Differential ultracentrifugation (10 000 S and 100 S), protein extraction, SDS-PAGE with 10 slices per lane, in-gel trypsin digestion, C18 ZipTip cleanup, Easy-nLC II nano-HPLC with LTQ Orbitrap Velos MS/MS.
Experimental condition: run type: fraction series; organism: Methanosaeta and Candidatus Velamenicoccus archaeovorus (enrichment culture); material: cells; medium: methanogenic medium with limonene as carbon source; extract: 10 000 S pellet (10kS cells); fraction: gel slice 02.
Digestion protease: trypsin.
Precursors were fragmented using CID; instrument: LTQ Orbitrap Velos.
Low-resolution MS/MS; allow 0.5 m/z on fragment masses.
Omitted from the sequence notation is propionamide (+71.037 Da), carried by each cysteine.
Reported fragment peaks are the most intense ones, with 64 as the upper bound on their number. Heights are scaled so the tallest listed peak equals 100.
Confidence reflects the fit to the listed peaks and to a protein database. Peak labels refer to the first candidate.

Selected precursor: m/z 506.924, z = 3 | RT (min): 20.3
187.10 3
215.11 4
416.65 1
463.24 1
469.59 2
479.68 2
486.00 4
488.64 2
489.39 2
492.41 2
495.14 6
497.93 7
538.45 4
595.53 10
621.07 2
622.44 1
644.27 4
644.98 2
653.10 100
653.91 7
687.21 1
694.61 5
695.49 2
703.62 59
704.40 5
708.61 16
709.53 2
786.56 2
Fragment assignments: 495.14: y8++; 538.45: y9++; 595.53: y10++; 653.10: y11++; 703.62: y12++; 215.11: b2; 486.00: y8-H2O++; 187.10: a2
Hits:
1. ITDNSRPLM[Oxidation]VNDK: 99%
Mods: oxidation on M9
Formula: C62H107N19O23S
Monoisotopic mass: 1517.7508 Da
Backbone bonds with an ion: 5 of 12
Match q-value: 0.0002